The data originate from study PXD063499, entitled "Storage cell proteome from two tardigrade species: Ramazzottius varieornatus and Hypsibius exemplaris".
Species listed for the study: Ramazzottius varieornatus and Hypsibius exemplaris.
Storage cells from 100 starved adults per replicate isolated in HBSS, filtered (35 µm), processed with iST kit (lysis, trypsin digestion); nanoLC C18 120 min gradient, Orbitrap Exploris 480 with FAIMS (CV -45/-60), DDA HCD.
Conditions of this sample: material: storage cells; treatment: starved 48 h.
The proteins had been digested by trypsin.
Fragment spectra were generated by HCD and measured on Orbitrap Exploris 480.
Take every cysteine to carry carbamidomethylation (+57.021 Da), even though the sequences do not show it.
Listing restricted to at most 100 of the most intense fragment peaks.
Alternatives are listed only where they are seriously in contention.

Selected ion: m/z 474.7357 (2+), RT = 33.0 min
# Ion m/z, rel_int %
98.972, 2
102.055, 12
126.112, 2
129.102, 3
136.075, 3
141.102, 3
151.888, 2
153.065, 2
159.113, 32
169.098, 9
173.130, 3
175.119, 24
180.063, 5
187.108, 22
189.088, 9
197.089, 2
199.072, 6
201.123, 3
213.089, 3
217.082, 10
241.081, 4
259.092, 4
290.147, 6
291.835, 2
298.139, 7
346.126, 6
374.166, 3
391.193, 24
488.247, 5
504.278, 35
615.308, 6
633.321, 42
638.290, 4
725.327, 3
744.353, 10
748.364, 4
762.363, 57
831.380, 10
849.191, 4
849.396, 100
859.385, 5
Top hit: VSEELTDR
Probability: 0.99
Elemental formula: C38H65N11O17; Calculated mass: 947.4560 Da; Bond coverage: 7 of 7; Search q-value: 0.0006; Organism: Hypsibius exemplaris; Measured neutral mass: 947.457 Da; Order not shown by the fragments: none
Matched peaks:
- y7, 849.396
- y6, 762.363
- y5, 633.321
- y4, 504.278
- a2, 159.113
- y1, 175.119
- y3, 391.193
- b2, 187.108
- imm(E), 102.055
- y7-H2O, 831.380
- y6-H2O, 744.353
- int(SE), 217.082
- int(SE-CO), 189.088
- b2-H2O, 169.098
- b3-H2O, 298.139
- y2, 290.147
- int(SEE), 346.126
- y5-H2O, 615.308
- int(SE-H2O), 199.072
- int(EE-H2O), 241.081
- int(EE), 259.092
- y3-NH3, 374.166